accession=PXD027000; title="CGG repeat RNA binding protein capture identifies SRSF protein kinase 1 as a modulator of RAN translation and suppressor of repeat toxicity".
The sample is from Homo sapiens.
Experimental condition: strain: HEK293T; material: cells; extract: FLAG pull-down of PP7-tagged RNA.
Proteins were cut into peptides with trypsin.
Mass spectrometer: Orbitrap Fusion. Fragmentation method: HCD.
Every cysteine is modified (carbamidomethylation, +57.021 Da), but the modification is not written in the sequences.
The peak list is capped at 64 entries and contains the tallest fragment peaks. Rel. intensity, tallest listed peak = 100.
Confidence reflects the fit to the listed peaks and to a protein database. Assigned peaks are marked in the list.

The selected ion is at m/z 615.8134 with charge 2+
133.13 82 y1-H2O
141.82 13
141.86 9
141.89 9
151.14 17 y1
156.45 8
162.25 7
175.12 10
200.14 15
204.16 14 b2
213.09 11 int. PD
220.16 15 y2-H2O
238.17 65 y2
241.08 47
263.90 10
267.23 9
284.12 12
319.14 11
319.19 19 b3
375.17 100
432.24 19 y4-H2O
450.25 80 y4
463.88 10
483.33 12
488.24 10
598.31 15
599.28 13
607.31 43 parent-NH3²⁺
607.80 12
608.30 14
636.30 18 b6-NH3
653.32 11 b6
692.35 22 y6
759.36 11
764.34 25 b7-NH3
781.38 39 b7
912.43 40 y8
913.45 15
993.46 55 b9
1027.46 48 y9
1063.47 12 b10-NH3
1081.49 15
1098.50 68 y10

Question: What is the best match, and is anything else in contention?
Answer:
1. K[Label:2H(4)]ADGYNQPDSK[Label:2H(4)] [99%]

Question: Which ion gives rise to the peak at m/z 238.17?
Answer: The signal at m/z 238.17 corresponds to y2, namely the last 2 residues (SK), charge 1+.

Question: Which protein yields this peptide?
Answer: Heterogeneous nuclear ribonucleoprotein Q (SYNCRIP, O60506), residues 566 to 576 (other genes whose proteins hold it: 1).

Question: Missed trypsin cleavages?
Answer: Zero.

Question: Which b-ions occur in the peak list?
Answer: b2, b3, b6, b7 and b9.